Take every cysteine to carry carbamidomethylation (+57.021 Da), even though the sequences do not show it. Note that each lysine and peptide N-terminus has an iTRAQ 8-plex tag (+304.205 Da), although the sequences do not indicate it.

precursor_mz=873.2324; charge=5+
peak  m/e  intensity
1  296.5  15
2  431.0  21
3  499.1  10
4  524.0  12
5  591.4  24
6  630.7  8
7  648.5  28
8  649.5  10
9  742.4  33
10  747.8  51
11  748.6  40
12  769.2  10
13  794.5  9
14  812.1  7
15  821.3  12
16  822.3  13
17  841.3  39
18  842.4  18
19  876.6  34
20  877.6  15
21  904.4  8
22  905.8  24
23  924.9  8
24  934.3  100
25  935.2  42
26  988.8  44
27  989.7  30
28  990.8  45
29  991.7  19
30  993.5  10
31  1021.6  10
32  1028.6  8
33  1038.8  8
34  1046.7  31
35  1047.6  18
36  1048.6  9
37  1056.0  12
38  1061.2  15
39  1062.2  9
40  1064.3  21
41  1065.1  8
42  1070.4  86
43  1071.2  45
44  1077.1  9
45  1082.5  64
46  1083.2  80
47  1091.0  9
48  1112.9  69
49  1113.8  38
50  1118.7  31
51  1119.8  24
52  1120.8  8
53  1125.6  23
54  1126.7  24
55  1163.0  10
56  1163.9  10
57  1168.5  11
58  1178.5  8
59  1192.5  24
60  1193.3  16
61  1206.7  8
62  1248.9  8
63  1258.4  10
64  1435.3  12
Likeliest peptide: TLEVEIEPGVRDGM[+15.9949]EYPFIGEGEPHVDGEPGDLRFR (confidence 0.98)
Modified residues: oxidation on M14; Theoretical neutral mass: 4361.1217 Da; Precursor error: +0.9 ppm; Matched intensity: 56%; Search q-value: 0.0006; Order not fixed by the main ion series: T1-E3, V4-E5, I6-E7, P8-D12, G13-E15, G22-D27, G28-E29, P30-D32, L33-R36
Peak assignments:
* 591.4 = y4
* 296.5 = y4²⁺
* 431.0 = y7²⁺
* 1046.7 = y9
* 524.0 = y9²⁺
* 841.3 = y15²⁺
* 905.8 = y16²⁺
* 934.3 = y17²⁺
* 990.8 = y18²⁺
* 1064.3 = y19²⁺
* 1112.9 = y20²⁺
* 742.4 = y20³⁺
* 1082.5 = y29³⁺
* 648.5 = b3
* 876.6 = b5
* 822.3 = b12²⁺
* 988.8 = b15²⁺
* 1070.4 = b16²⁺
* 1192.5 = b18²⁺
* 1248.9 = b19²⁺
* 1168.5 = b29³⁺
* 1028.6 = y9-H2O
* 1118.7 = b7 or b17²⁺
* 1125.6 = y30³⁺ or b28³⁺
* 649.5 = b3 isotope
* 877.6 = b5 isotope
* 1047.6 = y9 isotope

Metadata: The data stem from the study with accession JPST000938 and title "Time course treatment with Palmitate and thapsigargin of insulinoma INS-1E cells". This one is from Rattus rattus. Rat INS-1E insulinoma cells were treated with palmitate or thapsigargin over a time course (0, 4, 16, 24 h) in biological duplicate, each set labelled with iTRAQ 8-plex. The study maps the beta-cell proteome response to lipotoxicity and ER stress. Recorded for this sample: material: INS-1E insulinoma cells; strain: INS-1E. The digesting enzyme was trypsin. Instrument: LTQ Orbitrap Velos, CID. Low-resolution MS/MS; allow 0.5 m/z on fragment masses.